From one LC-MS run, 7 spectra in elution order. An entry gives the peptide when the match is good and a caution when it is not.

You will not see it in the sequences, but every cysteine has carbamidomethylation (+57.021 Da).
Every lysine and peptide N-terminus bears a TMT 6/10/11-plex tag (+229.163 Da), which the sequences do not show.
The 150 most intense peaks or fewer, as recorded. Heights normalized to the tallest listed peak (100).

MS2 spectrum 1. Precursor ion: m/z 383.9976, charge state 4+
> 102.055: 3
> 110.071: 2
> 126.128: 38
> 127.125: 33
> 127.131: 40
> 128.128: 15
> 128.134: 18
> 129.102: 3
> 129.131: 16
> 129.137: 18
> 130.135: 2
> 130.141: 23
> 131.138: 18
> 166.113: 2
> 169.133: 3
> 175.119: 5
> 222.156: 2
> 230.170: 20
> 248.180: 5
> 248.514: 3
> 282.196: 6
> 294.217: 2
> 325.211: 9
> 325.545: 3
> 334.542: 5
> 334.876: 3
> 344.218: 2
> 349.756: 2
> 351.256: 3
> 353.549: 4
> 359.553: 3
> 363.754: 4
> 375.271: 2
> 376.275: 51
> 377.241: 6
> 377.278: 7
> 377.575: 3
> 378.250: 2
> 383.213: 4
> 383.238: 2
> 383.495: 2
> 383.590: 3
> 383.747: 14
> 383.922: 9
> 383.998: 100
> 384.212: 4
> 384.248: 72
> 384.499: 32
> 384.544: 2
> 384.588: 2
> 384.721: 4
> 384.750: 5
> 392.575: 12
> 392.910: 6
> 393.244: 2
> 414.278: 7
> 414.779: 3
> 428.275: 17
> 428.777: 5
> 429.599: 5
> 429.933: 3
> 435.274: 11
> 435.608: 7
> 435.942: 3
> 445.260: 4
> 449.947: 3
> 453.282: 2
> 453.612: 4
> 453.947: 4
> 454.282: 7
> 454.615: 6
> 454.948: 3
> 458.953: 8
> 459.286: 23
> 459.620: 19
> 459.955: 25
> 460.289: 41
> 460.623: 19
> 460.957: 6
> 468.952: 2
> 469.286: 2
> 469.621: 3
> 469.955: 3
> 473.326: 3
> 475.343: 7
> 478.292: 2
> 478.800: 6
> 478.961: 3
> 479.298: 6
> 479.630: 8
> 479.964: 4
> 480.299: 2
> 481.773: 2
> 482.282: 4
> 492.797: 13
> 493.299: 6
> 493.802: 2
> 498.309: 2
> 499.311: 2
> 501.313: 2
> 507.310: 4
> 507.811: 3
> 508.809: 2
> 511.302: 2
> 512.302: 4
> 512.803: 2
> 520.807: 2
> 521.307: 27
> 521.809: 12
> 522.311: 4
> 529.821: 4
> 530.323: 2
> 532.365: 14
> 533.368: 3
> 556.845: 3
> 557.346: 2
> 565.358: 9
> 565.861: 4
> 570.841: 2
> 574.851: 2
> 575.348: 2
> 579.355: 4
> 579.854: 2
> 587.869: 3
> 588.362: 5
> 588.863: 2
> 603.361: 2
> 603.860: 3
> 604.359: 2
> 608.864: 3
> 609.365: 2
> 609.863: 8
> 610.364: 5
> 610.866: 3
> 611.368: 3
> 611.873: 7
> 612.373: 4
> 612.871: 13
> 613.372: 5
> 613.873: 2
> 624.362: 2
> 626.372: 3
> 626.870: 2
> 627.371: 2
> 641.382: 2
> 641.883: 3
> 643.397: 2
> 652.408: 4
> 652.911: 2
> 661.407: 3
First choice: KREEGVK - 90%
Monoisotopic mass: 1531.9655 Da | Backbone bonds with an ion: 5 of 6 | From protein: N-acetyltransferase-like protein (CTHT_0036120, G0S7A1)
Ions assigned: 102.055: Imm-E, 126.128: reporter ion, 127.125: reporter ion, 127.131: reporter ion, 128.128: reporter ion, 128.134: reporter ion, 129.131: reporter ion, 129.137: reporter ion, 130.135: reporter ion, 130.141: reporter ion, 131.138: reporter ion, 230.170: whole tag, 294.217: b1(2+), 334.542: b4(3+), 334.876: b4(3+) 13C, 353.549: b5(3+), 363.754: b2-NH3(2+), 376.275: y1, 377.278: y1 13C, 383.998: precursor(4+), 384.248: precursor(4+) 13C, 384.499: precursor(4+) 13C2, 428.275: b3-NH3(2+), 428.777: b3-NH3(2+) 13C, 475.343: y2, 492.797: b4-NH3(2+), 493.299: b4-NH3(2+) 13C, 493.802: b4-NH3(2+) 13C2, 501.313: b4(2+), 521.307: b5-NH3(2+), 521.809: b5-NH3(2+) 13C, 522.311: b5-NH3(2+) 13C2, 529.821: b5(2+), 530.323: b5(2+) 13C, 532.365: y3, 533.368: y3 13C, 570.841: b6-NH3(2+), 579.355: b6(2+), 579.854: b6(2+) 13C, 643.397: y4-H2O, 661.407: y4

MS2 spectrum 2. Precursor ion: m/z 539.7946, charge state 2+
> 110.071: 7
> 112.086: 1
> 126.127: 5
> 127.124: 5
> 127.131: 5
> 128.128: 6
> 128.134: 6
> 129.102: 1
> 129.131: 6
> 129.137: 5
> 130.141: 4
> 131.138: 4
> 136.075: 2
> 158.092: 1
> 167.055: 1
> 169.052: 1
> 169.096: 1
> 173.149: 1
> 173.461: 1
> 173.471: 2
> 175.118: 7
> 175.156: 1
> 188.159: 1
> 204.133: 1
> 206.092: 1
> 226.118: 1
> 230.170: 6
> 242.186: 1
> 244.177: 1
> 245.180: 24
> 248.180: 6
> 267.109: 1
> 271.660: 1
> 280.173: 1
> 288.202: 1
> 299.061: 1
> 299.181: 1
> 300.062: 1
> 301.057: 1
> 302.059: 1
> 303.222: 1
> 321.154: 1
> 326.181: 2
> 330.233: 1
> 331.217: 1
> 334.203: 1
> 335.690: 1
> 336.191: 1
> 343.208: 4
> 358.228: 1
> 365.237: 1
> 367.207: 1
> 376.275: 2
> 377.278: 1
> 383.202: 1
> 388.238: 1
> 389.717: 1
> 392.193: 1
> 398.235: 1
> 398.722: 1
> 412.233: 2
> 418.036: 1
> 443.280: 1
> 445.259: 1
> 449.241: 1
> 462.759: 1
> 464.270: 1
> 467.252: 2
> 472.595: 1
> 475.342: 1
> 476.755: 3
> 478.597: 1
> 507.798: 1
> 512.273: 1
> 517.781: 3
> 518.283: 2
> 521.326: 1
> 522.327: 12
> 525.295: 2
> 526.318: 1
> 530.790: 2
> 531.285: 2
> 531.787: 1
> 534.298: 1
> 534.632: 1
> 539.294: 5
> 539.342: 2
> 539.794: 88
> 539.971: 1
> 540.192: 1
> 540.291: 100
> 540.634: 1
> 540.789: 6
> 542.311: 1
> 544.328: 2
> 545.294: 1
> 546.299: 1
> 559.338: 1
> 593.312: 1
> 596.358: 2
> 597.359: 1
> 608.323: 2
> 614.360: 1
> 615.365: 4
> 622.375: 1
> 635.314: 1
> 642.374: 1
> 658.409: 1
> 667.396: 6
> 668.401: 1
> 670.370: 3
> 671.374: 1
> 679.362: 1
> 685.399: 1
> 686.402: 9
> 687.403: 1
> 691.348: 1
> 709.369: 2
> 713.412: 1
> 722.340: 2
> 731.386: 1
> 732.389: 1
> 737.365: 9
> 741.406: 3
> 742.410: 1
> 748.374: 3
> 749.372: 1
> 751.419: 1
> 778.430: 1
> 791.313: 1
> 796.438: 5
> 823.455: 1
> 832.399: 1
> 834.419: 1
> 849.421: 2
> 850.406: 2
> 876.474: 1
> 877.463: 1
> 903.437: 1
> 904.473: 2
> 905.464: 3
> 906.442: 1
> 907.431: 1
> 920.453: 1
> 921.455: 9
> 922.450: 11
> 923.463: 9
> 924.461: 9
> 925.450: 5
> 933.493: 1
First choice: TGPGQAYR - 80%
Ions assigned: 112.086: Imm-R-NH3, 126.127: reporter ion, 127.124: reporter ion, 127.131: reporter ion, 128.128: reporter ion, 128.134: reporter ion, 129.131: reporter ion, 129.137: reporter ion, 130.141: reporter ion, 131.138: reporter ion, 136.075: Imm-Y, 158.092: y1-NH3, 175.118: y1, 230.170: whole tag, 303.222: a1, 321.154: y2-NH3, 331.217: b1, 388.238: b2, 392.193: y3-NH3, 530.790: precursor-H2O(2+), 531.285: precursor-NH3(2+), 531.787: precursor-NH3(2+) 13C, 539.794: precursor(2+), 540.291: precursor(2+) 13C, 540.789: precursor(2+) 13C2, 542.311: b4, 642.374: a5, 670.370: b5, 671.374: b5 13C, 691.348: y6, 713.412: a6, 741.406: b6, 742.410: b6 13C, 748.374: y7, 749.372: y7 13C, 876.474: a7, 904.473: b7
Likely also present: QSYEPAR (2+, m/z 540.29): 343.208: y3, 445.259: b2, 608.323: b3, 635.314: y5, 722.340: y6, 737.365: b4, 834.419: b5

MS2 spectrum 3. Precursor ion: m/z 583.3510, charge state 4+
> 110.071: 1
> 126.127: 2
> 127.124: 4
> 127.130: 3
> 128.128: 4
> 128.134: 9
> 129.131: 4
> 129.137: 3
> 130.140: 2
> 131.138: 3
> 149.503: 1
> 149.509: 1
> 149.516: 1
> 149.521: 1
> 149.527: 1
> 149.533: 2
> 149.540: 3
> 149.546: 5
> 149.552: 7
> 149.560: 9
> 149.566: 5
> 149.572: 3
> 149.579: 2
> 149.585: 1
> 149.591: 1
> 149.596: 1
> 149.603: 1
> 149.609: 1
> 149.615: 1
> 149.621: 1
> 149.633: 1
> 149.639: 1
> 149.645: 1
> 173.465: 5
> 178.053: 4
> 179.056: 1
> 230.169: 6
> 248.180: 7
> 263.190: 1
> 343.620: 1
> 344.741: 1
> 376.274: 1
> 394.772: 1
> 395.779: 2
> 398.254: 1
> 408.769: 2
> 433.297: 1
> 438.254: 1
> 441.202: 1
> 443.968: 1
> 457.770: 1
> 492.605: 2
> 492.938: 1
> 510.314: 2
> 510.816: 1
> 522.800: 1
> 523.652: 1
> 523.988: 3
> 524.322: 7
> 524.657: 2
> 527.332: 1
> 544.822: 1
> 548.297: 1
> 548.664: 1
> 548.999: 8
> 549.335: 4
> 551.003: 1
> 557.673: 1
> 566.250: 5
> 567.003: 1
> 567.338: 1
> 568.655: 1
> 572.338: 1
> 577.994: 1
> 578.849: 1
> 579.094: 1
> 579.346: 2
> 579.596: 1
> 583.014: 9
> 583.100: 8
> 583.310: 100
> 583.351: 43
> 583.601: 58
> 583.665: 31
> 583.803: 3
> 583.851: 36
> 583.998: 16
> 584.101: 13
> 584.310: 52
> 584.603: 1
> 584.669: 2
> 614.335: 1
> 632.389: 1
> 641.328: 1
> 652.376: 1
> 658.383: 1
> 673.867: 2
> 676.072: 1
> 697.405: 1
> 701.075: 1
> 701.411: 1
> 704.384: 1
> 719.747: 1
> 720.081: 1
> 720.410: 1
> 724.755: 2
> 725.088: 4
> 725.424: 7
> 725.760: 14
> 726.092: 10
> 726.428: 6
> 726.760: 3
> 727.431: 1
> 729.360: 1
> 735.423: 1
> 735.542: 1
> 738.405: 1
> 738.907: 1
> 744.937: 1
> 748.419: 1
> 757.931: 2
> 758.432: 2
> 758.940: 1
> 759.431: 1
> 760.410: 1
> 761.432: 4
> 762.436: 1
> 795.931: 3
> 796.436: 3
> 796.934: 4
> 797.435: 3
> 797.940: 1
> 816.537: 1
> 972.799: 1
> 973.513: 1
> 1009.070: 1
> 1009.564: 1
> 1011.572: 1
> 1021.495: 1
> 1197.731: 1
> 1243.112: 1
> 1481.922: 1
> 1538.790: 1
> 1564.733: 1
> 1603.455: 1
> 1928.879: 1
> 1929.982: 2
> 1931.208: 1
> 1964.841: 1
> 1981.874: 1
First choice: KTQPSKPDEQQK - 35%
Ions assigned: 126.127: reporter ion, 127.124: reporter ion, 127.130: reporter ion, 128.128: reporter ion, 128.134: reporter ion, 129.131: reporter ion, 129.137: reporter ion, 130.140: reporter ion, 131.138: reporter ion, 230.169: whole tag, 344.741: b2(2+), 376.274: y1, 408.769: b3(2+), 523.988: b8(3+), 567.003: b9(3+), 567.338: b9(3+) 13C, 578.849: precursor-H2O(4+), 579.094: precursor-NH3(4+), 579.346: precursor-NH3(4+) 13C, 579.596: precursor-NH3(4+) 13C2, 583.351: precursor(4+), 583.601: precursor(4+) 13C, 583.851: precursor(4+) 13C2, 584.101: precursor(4+) 13C3, 632.389: y3, 652.376: b11(3+), 757.931: y9(2+), 758.432: y9(2+) 13C, 758.940: y9(2+) 13C2, 761.432: y4, 762.436: y4 13C, 816.537: b3, 973.513: y6

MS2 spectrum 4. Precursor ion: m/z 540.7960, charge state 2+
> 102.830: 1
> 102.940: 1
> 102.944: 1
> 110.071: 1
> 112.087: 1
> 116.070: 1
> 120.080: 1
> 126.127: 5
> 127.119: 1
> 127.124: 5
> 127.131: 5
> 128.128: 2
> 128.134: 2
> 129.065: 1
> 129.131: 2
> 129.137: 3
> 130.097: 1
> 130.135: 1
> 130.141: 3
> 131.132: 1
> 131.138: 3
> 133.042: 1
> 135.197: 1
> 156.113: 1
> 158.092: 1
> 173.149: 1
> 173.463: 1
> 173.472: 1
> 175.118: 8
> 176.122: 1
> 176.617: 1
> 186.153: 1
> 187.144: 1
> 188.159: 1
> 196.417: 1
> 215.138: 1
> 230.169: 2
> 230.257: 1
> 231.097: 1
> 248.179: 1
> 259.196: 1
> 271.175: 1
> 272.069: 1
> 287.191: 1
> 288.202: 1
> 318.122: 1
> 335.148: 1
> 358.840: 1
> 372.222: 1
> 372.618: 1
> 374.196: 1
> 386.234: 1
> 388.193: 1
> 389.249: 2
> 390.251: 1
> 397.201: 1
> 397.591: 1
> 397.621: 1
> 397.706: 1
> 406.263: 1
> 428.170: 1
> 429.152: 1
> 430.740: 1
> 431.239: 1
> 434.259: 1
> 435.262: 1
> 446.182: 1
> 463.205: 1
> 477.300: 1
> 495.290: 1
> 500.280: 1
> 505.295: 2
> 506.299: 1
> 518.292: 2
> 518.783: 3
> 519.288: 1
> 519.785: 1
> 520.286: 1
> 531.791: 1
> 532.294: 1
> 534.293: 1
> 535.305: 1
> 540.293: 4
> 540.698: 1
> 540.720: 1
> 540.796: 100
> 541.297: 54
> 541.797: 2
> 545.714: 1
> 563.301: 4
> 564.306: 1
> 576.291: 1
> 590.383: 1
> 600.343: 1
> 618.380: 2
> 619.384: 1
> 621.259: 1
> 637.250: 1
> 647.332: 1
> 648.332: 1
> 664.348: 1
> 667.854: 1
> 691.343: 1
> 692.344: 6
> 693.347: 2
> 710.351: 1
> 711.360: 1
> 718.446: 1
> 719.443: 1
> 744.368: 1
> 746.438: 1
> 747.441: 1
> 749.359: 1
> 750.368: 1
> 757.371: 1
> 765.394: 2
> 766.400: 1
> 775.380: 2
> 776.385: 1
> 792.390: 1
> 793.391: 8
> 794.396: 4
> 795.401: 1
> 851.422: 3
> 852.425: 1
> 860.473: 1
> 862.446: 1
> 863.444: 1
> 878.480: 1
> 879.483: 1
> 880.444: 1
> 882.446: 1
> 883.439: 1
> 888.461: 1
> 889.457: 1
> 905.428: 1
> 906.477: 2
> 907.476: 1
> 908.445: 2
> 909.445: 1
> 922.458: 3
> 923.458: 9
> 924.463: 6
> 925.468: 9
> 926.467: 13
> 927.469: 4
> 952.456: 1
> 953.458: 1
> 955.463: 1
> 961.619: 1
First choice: GFEETIR - 90%
Monoisotopic mass: 1079.5814 Da | Backbone bonds with an ion: 6 of 6 | From protein: Eukaryotic translation initiation factor 3 subunit K (CTHT_0019100, G0S2Z7)
Ions assigned: 112.087: Imm-R-NH3, 120.080: Imm-F, 126.127: reporter ion, 127.119: reporter ion, 127.124: reporter ion, 127.131: reporter ion, 128.128: reporter ion, 128.134: reporter ion, 129.131: reporter ion, 129.137: reporter ion, 130.135: reporter ion, 130.141: reporter ion, 131.132: reporter ion, 131.138: reporter ion, 158.092: y1-NH3, 175.118: y1, 176.122: y1 13C, 230.169: whole tag, 259.196: a1, 271.175: y2-NH3, 287.191: b1, 288.202: y2, 372.222: y3-NH3, 389.249: y3, 390.251: y3 13C, 406.263: a2, 434.259: b2, 435.262: b2 13C, 500.280: y4-H2O, 518.292: y4, 531.791: precursor-H2O(2+), 532.294: precursor-H2O(2+) 13C, 535.305: a3, 540.796: precursor(2+), 541.297: precursor(2+) 13C, 541.797: precursor(2+) 13C2, 563.301: b3, 564.306: b3 13C, 647.332: y5, 648.332: y5 13C, 664.348: a4, 692.344: b4, 693.347: b4 13C, 765.394: a5, 766.400: a5 13C, 775.380: b5-H2O, 776.385: b5-H2O 13C, 793.391: b5, 794.396: b5 13C, 795.401: b5 13C2, 878.480: a6, 879.483: a6 13C, 888.461: b6-H2O, 889.457: b6-H2O 13C, 906.477: b6, 907.476: b6 13C

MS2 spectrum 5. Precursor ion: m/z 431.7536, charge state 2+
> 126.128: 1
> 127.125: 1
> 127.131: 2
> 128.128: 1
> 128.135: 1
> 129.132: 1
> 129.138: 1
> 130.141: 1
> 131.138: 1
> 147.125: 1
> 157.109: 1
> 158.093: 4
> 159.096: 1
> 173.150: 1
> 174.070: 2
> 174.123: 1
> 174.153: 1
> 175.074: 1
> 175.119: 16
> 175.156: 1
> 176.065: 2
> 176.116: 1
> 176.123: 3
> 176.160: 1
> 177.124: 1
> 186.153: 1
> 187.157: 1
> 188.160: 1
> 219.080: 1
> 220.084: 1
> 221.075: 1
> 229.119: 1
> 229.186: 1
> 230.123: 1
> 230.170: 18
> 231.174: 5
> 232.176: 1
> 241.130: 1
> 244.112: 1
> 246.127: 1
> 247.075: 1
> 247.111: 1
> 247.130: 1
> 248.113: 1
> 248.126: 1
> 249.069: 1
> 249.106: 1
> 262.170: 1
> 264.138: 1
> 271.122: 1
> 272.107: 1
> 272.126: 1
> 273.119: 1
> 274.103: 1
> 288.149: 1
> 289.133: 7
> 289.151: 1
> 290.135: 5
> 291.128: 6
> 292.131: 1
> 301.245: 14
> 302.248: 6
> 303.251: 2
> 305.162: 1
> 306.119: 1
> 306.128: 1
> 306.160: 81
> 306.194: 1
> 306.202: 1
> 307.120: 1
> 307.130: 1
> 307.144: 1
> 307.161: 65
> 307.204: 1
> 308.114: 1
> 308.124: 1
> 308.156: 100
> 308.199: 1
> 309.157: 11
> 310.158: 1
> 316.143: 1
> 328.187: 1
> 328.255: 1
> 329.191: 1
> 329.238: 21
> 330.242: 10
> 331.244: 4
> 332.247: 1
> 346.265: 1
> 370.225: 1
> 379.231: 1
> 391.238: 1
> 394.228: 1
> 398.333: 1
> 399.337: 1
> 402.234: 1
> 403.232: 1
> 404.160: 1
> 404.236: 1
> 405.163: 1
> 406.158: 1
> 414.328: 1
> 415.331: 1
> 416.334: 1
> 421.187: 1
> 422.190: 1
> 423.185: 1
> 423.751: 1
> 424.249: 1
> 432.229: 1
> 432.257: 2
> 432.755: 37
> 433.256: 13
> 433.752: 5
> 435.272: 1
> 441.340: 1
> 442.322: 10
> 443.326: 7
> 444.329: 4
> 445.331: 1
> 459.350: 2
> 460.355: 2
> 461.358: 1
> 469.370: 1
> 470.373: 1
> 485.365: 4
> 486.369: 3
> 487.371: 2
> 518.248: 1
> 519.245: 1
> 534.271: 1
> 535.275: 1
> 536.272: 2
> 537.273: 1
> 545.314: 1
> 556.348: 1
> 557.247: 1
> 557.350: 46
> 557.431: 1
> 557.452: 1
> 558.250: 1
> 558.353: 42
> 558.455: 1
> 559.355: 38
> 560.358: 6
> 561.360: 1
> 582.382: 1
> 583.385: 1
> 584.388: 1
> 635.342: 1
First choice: no confident match

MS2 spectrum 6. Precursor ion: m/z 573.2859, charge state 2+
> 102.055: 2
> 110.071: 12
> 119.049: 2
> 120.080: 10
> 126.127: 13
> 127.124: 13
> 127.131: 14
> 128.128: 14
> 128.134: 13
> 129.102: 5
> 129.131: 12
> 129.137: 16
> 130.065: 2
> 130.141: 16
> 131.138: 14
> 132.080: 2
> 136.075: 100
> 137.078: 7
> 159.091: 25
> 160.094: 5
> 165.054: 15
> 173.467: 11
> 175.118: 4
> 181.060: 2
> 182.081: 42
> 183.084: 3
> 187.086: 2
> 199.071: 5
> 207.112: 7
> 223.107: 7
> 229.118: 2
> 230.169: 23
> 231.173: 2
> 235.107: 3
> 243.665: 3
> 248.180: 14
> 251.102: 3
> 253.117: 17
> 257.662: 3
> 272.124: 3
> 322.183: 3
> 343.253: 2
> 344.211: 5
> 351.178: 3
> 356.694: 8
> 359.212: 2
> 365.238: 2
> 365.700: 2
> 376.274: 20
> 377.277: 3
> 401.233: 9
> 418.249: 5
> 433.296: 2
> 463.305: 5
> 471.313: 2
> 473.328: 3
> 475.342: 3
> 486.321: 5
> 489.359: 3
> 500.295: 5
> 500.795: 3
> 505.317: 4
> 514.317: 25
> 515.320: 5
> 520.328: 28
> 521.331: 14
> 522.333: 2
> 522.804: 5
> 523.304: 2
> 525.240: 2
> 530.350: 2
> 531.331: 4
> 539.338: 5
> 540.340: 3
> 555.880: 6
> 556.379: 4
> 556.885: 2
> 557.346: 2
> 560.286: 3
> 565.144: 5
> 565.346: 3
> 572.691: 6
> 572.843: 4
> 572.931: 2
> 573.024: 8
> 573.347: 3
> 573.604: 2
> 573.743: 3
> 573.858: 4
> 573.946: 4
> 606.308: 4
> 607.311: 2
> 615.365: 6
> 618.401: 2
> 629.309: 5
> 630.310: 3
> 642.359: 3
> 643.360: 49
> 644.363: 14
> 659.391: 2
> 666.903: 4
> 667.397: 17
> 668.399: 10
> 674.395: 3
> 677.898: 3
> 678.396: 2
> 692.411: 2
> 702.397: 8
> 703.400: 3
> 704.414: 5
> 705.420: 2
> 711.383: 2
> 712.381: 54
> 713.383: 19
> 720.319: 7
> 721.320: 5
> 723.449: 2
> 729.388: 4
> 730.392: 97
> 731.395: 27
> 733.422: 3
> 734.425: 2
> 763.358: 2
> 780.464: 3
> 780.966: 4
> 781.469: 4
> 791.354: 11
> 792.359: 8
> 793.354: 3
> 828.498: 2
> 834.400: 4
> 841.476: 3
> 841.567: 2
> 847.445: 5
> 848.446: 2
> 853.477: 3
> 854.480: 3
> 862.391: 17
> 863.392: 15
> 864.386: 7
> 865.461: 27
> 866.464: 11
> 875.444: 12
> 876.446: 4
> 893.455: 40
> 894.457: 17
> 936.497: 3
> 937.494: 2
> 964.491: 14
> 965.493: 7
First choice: not identified
Some peaks fit a peptide that may have been co-isolated: ESGGCAAWFGSK (3+, m/z 572.29): 376.274: y1, 463.305: y2, 520.328: y3, 560.286: b4, 667.397: y4, 720.319: b5, 791.354: b6, 853.477: y5, 862.391: b7

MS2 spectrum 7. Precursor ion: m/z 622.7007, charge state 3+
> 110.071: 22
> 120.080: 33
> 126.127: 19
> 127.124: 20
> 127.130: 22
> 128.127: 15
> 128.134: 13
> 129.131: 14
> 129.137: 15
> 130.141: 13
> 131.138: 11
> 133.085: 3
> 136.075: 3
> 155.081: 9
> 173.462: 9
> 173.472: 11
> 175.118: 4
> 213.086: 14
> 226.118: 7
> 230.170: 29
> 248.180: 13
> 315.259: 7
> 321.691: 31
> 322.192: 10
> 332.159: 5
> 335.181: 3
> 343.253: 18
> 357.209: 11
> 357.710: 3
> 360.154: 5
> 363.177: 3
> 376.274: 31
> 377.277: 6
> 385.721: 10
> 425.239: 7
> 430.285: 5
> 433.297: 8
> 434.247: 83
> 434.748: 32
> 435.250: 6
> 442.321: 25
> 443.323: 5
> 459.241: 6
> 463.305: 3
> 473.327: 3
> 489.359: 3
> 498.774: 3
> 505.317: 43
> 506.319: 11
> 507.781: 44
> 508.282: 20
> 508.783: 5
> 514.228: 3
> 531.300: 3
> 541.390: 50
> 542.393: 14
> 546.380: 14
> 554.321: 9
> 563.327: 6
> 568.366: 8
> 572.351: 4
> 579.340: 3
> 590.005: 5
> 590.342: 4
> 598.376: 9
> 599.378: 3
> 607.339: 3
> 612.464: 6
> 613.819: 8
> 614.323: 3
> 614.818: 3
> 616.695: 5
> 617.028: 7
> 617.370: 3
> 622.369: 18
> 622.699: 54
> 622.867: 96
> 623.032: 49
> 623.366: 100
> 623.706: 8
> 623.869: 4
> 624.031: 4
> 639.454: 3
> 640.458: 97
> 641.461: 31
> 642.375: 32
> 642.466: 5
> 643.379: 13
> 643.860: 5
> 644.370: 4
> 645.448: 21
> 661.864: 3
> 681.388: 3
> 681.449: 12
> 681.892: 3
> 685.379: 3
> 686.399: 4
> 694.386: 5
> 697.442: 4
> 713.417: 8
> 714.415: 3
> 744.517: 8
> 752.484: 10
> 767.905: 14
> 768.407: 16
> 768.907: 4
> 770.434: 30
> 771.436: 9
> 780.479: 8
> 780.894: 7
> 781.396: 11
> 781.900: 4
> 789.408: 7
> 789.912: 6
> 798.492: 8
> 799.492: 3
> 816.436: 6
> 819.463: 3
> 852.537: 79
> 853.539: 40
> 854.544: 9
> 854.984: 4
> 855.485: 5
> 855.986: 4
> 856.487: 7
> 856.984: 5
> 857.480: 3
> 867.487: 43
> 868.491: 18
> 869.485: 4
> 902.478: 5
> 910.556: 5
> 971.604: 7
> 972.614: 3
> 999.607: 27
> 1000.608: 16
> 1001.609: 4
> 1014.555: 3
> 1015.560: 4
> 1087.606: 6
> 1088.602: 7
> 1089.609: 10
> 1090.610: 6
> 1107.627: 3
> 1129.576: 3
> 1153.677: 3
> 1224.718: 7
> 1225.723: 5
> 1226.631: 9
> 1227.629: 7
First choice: no reliable match

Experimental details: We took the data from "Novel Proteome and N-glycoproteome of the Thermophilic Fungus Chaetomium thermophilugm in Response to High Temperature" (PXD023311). The sample originates from Thermochaetoides thermophila. The sample: strain: CGMCC 3.17990; material: mycelium; medium: CCM medium; time: 3 days growth; temperature: 30, 50 and 55 °C mixed in one TMT set; fraction: 8. Enzymatic digestion was performed using trypsin. Acquisition: HCD on Q Exactive Plus.